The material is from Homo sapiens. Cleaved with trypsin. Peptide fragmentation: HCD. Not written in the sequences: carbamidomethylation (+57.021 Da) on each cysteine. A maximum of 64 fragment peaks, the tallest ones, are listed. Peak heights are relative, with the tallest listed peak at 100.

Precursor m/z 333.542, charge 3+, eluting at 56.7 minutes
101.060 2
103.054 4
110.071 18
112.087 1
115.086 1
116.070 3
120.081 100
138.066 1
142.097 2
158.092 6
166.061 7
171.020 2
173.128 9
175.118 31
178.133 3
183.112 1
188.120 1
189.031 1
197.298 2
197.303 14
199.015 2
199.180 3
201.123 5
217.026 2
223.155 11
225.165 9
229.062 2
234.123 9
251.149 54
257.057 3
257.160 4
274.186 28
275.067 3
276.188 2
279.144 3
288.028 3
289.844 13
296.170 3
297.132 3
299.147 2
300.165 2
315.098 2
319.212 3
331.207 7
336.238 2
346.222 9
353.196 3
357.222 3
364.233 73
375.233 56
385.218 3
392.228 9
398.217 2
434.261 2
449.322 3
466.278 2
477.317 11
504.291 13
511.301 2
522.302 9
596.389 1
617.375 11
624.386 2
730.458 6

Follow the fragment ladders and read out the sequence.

The precursor's neutral mass is 997.604 Da, given m/z 333.542 and charge 3+.

For the y series, read from the C-terminus and start from water plus a proton (19.018):
y1 175.118: +156.100 = R
y2 274.186: +99.068 = V
y3 375.233: +101.047 = T
y4 522.302: +147.069 = F
Intact peptide (MH+) less the final y ion: 476.31 = an open gap

b ladder from the N-terminus, baseline proton = 1.007:
b2 251.149: +250.142 = possibly H + L/I (order not shown)
b3 364.233: +113.084 = L/I
b4 477.317: +113.084 = L/I
b5 624.386: +147.069 = F
From the last b ion to the whole peptide (MH+ - H2O): 356.21 = an open gap

Sequence with mass gaps: <gap 250.142>LLFTVR. L = Leu or Ile.

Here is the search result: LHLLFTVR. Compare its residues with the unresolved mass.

LH weighs 250.143, for the gap of 250.142.
Peptide mass: 997.607 Da (calculated).

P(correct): 99%
Peak labels: 120.08 = imm. F | 364.23 = b3+ | 375.23 = y3+ | 251.15 = b2+ | 175.12 = y1+ | 274.19 = y2+ | 110.07 = imm. H | 504.29 = y4-H2O+ | 477.32 = b4+ | 223.16 = a2+ | 617.38 = y5-H2O+ | 522.30 = y4+ | 346.22 = b3-H2O+ | 173.13 = int(TV-CO) | 158.09 = y1-NH3+ | 730.46 = y6-H2O+ | 201.12 = int(TV) | 257.16 = y2-NH3+ | 449.32 = a4+ | 357.22 = y3-H2O+ | 336.24 = a3+ | 511.30 = int(HLLF) | 624.39 = b5+ | 434.26 = y7-H2O++ | 188.12 = y3++ | 596.39 = a5+ | 112.09 = imm. R-NH3 | 183.11 = int(TV-H2O)